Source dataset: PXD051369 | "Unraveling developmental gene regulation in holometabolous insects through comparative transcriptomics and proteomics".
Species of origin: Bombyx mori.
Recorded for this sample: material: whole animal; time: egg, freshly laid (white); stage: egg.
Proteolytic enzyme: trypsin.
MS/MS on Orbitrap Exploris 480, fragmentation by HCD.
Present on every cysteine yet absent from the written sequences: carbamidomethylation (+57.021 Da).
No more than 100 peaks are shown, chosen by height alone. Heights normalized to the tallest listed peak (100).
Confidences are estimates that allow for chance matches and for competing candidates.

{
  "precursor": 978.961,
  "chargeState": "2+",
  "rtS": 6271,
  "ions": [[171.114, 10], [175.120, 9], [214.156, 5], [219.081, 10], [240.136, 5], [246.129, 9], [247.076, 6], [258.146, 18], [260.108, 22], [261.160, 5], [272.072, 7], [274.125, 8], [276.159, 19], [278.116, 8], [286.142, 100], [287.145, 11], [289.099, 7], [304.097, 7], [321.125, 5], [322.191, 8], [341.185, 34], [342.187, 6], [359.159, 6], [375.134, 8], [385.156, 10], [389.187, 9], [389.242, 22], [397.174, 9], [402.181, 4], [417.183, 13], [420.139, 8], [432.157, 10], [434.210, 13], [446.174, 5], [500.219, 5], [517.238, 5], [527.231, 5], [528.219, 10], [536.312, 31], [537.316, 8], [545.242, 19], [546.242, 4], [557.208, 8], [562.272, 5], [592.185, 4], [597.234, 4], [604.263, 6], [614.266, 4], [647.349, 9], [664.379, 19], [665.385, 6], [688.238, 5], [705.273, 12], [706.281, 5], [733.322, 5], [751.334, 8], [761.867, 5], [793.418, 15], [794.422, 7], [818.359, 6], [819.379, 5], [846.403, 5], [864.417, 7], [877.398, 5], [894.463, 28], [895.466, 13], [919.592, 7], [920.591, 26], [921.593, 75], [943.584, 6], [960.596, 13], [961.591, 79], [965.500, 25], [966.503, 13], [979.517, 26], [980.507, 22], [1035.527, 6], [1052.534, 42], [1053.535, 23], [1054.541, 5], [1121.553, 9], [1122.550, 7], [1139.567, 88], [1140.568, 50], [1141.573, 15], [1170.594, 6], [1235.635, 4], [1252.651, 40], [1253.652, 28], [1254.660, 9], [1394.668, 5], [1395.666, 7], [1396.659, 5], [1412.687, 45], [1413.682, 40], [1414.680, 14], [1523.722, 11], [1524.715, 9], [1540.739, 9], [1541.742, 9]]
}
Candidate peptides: {"LGDMQCLSSATEQFLEK": "99%"}
Monoisotopic mass: 1955.8969 Da | Backbone bonds with an ion: 13 of 16 | Measured neutral mass: 1955.907 Da | Order not shown by the fragments: L1-G2, E12-Q13, E16-K17
Fragment ions:
b3 286.142
y10 1139.567
y10+i 1140.568
y12 1412.687
y9 1052.534
y12+i 1413.682
y11 1252.651
y4 536.312
y11+i 1253.652
y7 894.463
y8 965.500
y9+i 1053.535
y3 389.242
internal MQ 260.108
b5 545.242
y2 276.159
a3 258.146
y6 793.418
y10+2i 1141.573
y12+2i 1414.680
b4 417.183
y8+i 966.503
y7+i 895.466
b6 705.273
y13-NH3 1523.722
b3+i 287.145
b5-NH3 528.219
internal DM-CO 219.081
b2 171.114
internal GDMQ 432.157
y10-H2O 1121.553
y13 1540.739
internal CL-CO 246.129
a4 389.187
y13-NH3+i 1524.715
y11+2i 1254.660
y5-NH3 647.349
y13+i 1541.742
internal CL 274.125
internal MQC 420.139
y4+i 537.316
internal DMQ 375.134
internal QC 289.099
y6+i 794.422
y10-H2O+i 1122.550
y12-NH3 1395.666
internal GDM 304.097
internal DM 247.076
b7 818.359
internal TEQ 359.159
y12-H2O 1394.668
y9+2i 1054.541
b6+i 706.281
b5-H2O 527.231
internal FL 261.160
y12-NH3+i 1396.659
y13-H2O²⁺ 761.867
b5+i 546.242
y11-NH3 1235.635
internal QCL 402.181